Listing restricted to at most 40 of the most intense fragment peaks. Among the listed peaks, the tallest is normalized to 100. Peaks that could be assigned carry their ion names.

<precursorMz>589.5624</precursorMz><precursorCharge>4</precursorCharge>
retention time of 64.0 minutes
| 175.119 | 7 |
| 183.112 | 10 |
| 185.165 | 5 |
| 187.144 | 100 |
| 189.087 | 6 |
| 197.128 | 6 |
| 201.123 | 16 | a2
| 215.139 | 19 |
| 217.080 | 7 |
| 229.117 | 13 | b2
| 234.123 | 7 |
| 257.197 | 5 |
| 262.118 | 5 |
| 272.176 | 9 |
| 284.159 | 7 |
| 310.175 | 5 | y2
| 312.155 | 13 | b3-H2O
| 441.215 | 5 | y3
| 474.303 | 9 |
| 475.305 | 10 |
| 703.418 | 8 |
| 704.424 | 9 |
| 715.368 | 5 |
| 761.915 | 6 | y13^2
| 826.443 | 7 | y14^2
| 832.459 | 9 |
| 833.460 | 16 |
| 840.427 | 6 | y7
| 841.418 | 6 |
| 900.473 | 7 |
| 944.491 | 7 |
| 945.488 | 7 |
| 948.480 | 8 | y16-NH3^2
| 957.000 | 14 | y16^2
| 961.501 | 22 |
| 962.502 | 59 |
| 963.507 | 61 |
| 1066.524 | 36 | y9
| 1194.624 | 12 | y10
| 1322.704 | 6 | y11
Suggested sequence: IDTINFQ(deam)TVKKPETAVQMYK
Probability correct: 65%
Not ruled out: IDTIN(deam)FQTVKKPETAVQMYK (confidence 30%)
Measured neutral mass: 2354.220 Da

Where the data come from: The sample comes from Streptococcus mutans serotype C. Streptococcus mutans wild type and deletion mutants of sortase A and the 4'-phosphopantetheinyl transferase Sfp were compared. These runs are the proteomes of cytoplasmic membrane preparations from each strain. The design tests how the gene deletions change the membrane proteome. The digesting enzyme was trypsin. Acquired on Q Exactive HF.